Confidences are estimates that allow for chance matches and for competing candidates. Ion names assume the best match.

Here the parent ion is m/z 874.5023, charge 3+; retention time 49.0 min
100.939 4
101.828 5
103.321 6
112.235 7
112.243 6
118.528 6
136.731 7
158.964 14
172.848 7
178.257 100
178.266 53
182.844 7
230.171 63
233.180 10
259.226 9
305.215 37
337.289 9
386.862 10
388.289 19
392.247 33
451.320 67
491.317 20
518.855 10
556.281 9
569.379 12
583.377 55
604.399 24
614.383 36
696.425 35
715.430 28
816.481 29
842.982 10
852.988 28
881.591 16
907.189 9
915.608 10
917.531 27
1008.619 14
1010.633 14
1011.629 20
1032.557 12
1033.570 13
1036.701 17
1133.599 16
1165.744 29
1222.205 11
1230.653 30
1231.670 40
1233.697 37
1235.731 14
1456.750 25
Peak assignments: y1 at 451.320, y2 at 614.383, y3 at 715.430, y4 at 816.481, y5 at 917.531, y6 at 1032.557, y7 at 1133.599, y8 at 1230.653, y10 at 1456.750, b1 at 392.247, b2 at 491.317, b3 at 604.399, b4 at 1036.701, b4^2 at 518.855, b5 at 1165.744, b5^2 at 583.377, b7^2 at 696.425, b10^2 at 852.988, intact tag at 305.215
Interpretation: [TMTpro]-SVLK[TMTpro]EPEPTDTTTYK[TMTpro]
P(correct): 99%
Not ruled out: -
Modifications: a TMTpro tag on the N-terminus, a TMTpro tag on K4 and a TMTpro tag on K15
Bond coverage: 13 of 14
From protein: NADH dehydrogenase [ubiquinone] flavoprotein 3, mitochondrial (Ndufv3, Q8BK30)
Location: 54-68
Observed mass: 2620.485 Da
Peptide ends: one end was not made by the enzyme
Residues the ladder does not order: P6-E7

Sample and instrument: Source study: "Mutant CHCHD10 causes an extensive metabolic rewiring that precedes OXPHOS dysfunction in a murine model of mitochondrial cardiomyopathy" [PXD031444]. The sample originates from Mus musculus. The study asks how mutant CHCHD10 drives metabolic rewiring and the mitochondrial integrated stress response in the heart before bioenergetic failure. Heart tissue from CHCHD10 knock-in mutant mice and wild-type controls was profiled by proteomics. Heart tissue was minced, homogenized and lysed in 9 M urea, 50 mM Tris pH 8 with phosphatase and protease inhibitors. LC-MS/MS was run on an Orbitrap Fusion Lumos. Protease for the digest: trypsin. Recorded with HCD fragmentation (instrument: Orbitrap Fusion Lumos).